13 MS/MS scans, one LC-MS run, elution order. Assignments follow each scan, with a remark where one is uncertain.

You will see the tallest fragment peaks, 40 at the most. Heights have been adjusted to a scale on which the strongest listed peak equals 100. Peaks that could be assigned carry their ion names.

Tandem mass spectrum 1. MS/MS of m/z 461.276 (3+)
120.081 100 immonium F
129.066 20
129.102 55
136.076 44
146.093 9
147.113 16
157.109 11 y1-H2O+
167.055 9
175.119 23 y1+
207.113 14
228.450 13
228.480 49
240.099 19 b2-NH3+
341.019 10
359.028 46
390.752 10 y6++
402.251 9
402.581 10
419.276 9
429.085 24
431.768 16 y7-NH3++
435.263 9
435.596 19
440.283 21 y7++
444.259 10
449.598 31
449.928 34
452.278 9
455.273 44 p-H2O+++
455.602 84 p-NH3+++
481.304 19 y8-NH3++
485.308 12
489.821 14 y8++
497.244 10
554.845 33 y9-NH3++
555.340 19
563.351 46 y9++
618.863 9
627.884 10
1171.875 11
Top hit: QQFVVVRPRPR (prob. 99%)

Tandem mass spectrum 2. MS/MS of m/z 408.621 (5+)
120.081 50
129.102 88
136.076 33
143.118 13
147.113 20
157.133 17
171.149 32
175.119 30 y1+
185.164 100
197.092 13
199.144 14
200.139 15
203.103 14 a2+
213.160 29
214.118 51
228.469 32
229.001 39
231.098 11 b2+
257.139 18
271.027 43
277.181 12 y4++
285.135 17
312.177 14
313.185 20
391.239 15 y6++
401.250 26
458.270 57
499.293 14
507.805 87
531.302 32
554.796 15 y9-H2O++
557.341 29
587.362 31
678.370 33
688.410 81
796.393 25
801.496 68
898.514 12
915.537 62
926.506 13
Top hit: TEAQKELLDTELDLHKR (prob. 90%)

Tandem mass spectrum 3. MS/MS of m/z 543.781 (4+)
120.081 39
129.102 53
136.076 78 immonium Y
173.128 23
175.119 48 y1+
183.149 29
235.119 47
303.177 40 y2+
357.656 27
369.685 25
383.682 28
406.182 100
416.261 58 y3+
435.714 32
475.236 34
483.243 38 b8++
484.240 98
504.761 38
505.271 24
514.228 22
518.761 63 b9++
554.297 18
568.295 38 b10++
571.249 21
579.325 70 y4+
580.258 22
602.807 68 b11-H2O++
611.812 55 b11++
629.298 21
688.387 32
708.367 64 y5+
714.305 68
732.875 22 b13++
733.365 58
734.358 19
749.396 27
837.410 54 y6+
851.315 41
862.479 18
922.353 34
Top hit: KLEERDGHAVSIEEYLQR (prob. 99%)

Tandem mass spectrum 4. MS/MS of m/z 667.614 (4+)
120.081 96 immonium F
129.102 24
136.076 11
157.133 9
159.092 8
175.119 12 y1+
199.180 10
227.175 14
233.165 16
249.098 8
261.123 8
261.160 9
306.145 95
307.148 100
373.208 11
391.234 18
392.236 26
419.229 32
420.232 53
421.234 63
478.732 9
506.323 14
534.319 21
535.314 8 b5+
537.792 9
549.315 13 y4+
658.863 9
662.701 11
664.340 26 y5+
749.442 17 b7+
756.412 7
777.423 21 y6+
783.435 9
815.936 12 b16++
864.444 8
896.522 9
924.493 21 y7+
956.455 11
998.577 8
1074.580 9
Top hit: RAVAHTLPKDVAENAGLFIDFVQR (prob. 90%)
Probably mixed in: KLQDLAGGIFPEDEIPEK (3+), giving y3+ = 373.21; b8+ = 783.44; b9+ = 896.52; y8+ = 956.46

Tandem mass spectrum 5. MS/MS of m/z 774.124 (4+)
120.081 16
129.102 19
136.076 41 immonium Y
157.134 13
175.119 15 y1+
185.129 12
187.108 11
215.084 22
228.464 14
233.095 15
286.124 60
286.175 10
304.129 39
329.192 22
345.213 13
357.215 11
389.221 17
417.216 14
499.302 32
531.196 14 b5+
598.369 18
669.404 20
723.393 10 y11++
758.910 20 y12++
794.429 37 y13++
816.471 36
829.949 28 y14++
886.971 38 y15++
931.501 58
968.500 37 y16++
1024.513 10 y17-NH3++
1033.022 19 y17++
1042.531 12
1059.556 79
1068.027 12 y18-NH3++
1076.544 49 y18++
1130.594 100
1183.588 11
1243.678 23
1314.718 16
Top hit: QGNCQPTNVSEYNAAALMELLREKEER (prob. 90%)
Probably mixed in: MTALAQDFAVGLGPR (2+), giving b2+ = 233.10; y3+ = 329.19; b4+ = 417.22; y5+ = 499.30; y6+ = 598.37; y7+ = 669.40; y8+ = 816.47; y9+ = 931.50; y10+ = 1059.56; y11+ = 1130.59; y12+ = 1243.68; y13+ = 1314.72

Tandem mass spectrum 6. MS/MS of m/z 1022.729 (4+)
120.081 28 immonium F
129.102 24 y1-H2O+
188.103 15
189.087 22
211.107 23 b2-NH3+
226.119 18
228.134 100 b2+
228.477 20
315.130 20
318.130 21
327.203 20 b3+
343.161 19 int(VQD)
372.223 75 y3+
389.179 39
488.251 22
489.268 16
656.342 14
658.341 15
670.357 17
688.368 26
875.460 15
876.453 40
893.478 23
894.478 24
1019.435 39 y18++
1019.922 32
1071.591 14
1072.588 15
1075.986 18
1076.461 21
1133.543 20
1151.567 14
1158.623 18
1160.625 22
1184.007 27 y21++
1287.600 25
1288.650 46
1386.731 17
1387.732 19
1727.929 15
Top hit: VQVQDVVLKDEFSSFSELSSASEEDDKEDSAWEPQK (prob. 60%) or other (prob. 40%)

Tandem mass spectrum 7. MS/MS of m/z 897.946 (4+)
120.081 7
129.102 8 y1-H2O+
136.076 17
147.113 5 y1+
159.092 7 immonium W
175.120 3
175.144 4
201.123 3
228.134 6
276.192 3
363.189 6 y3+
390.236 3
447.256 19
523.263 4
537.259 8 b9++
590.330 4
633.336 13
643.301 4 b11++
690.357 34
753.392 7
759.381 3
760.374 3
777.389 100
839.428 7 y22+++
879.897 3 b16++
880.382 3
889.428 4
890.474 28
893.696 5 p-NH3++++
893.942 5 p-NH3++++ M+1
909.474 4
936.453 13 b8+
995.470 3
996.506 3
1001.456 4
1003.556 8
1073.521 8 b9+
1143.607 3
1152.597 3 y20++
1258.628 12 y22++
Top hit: HRDEVVAEHPDASGEEIEELLRSQWSLLSEK (prob. 60%) or other (prob. 40%)

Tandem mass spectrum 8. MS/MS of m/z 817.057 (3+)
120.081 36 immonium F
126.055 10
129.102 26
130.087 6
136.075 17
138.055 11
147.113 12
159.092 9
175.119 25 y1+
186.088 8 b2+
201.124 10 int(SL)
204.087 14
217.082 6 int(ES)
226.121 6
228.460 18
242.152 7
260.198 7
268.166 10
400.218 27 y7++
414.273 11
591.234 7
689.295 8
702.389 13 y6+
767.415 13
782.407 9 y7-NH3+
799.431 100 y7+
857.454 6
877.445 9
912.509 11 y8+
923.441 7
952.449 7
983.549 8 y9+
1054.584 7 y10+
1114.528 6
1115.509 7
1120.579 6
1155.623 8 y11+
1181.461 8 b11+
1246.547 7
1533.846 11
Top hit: ANCSDNEFTQALTAAIPPESLTR (prob. 90%)

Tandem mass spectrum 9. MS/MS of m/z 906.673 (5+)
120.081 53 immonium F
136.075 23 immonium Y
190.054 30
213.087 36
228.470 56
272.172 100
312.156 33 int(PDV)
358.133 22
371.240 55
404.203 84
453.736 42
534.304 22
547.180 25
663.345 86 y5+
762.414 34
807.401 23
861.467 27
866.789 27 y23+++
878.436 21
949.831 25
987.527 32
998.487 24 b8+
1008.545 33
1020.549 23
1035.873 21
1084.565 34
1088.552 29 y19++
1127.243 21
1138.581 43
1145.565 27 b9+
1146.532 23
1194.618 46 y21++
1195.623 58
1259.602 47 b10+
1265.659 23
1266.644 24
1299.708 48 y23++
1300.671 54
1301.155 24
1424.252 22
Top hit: IDQLDREQFNPDVITFPIIVHFGIRPAQLSYAGDPQYQK (prob. 60%) or other (prob. 40%)

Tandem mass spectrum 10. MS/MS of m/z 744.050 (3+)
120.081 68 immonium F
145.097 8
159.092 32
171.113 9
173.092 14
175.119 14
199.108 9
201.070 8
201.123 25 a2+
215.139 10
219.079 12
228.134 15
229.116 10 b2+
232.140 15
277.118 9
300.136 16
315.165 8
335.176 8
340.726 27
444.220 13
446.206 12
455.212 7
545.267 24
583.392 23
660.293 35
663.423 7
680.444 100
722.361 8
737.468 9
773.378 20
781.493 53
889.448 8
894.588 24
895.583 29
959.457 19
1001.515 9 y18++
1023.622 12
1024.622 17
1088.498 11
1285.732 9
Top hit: DLESLFHRSEVELAAALSDK (prob. 50%) or other (prob. 50%)
Probably mixed in: MSVQPTVSLGGFEITPPVVLR (3+), giving y1+ = 175.12; b2+ = 219.08; b4+ = 446.21; y5+ = 583.39; y6+ = 680.44; y7+ = 781.49; y9+ = 1023.62

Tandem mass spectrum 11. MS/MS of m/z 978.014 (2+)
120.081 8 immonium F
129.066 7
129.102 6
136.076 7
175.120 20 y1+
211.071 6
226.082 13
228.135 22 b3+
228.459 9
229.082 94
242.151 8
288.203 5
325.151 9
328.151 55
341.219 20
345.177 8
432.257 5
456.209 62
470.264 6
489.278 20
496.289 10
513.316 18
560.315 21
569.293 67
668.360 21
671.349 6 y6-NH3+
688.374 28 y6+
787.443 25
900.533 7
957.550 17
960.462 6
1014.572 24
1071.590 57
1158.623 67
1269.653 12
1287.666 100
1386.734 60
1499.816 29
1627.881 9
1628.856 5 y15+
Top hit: GLGVWFPGSATPPGLM[+15.9949]VPR (prob. 55%) or KPRM[+15.9949]GLFHHHHQGLSR as its M+1 isotope (prob. 10%) or other (prob. 35%)
More than one peptide fits the precursor and some of the fragments.

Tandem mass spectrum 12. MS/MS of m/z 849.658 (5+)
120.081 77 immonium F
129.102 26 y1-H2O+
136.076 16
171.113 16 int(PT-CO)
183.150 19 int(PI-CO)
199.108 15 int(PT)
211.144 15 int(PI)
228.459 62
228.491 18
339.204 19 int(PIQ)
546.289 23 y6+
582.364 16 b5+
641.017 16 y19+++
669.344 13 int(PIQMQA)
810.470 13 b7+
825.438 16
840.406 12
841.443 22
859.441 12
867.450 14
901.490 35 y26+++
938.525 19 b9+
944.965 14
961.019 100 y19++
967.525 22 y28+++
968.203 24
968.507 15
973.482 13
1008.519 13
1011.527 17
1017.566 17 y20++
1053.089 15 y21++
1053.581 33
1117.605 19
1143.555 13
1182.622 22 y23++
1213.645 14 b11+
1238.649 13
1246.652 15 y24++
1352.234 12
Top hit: LLQNILDAGFQMPTPIQMQAIPVMLHGRELLASAPTGSGK (prob. 90%)

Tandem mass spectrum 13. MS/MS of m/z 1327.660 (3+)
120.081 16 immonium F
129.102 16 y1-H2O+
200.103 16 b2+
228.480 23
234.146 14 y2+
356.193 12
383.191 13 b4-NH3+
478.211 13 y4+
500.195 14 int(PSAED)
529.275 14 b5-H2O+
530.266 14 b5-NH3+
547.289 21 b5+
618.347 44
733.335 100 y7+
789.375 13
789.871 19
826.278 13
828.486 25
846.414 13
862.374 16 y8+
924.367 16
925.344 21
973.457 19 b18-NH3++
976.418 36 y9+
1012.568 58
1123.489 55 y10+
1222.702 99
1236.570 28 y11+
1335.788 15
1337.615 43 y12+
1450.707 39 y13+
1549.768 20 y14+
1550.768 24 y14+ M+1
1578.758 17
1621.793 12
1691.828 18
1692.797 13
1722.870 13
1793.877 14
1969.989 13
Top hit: QASLFPDEKEDNLLGTTCLIATAVITLFNEPSAEDSK (prob. 90%)

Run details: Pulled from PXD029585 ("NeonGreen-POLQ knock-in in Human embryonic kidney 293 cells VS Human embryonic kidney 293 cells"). The sample material stems from Homo sapiens. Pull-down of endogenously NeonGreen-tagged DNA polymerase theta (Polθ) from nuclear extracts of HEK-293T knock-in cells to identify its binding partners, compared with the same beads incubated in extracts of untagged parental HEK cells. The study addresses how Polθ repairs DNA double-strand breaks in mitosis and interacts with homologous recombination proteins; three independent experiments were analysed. Sample conditions: strain: HEK-293T; material: nuclear extract; extract: mNeonGreen-Trap immunoprecipitation. The digesting enzyme was trypsin. Fragmentation by HCD; spectra measured on Orbitrap Exploris 480.